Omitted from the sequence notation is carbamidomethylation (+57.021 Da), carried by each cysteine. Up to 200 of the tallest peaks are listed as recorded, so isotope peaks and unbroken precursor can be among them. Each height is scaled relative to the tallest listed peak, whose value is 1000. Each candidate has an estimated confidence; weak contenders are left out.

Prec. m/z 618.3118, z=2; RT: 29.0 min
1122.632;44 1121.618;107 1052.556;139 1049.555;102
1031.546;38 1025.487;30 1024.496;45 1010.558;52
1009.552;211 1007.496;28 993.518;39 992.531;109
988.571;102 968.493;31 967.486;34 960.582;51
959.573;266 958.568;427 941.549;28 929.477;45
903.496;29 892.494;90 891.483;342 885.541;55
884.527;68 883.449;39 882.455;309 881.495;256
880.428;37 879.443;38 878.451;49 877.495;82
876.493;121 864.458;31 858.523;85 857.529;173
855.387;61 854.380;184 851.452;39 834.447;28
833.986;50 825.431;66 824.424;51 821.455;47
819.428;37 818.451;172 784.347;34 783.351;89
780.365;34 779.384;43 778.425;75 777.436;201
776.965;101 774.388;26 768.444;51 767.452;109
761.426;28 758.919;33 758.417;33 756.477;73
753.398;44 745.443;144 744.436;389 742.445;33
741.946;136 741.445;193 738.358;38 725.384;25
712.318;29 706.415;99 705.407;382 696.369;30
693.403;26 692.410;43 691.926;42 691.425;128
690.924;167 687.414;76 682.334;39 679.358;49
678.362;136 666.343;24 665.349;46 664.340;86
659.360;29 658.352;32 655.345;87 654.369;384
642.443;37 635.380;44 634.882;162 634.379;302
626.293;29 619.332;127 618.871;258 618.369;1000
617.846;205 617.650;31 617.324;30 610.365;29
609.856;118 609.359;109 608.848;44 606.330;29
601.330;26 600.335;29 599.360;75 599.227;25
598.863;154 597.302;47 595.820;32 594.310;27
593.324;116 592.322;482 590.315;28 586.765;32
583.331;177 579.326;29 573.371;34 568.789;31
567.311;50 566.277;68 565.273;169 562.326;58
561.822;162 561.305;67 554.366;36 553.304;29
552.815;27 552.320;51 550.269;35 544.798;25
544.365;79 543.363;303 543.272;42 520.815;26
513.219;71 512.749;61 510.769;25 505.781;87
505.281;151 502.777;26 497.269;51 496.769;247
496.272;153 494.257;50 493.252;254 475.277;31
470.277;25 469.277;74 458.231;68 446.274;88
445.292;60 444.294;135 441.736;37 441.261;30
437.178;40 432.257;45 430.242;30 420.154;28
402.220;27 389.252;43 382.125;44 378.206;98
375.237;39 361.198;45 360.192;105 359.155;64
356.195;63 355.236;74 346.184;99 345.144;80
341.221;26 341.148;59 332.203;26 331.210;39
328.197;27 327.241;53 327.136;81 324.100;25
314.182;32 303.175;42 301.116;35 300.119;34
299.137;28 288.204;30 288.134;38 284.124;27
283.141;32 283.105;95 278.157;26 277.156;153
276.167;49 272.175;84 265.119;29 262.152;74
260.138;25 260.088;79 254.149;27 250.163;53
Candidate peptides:
1. GEGTWIVFGNR (0.99)
Calculated mass: 1234.6095 Da; Intensity explained: 14%; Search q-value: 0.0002; Species: Myxococcus xanthus; Measured neutral mass: 1234.609 Da
Fragment ions: 592.322 y5+, 705.407 y6+, 891.483 y7+, 493.252 y4+, 496.769 y8++, 593.324 y5+ 13C, 992.531 y8+, 1049.555 y9+, 706.415 y6+ 13C, 346.184 y3+, 345.144 b4+, 497.269 y8++ 13C, 494.257 y4+ 13C, 1031.546 y9-H2O+, 626.293 b6-H2O+

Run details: In terms of species, the sample is from Myxococcus xanthus DK 1622. Sample conditions: strain: DK1622 background; material: cells. Proteins were subjected to digestion with trypsin. Fragmentation: HCD; instrument: Orbitrap Exploris 480.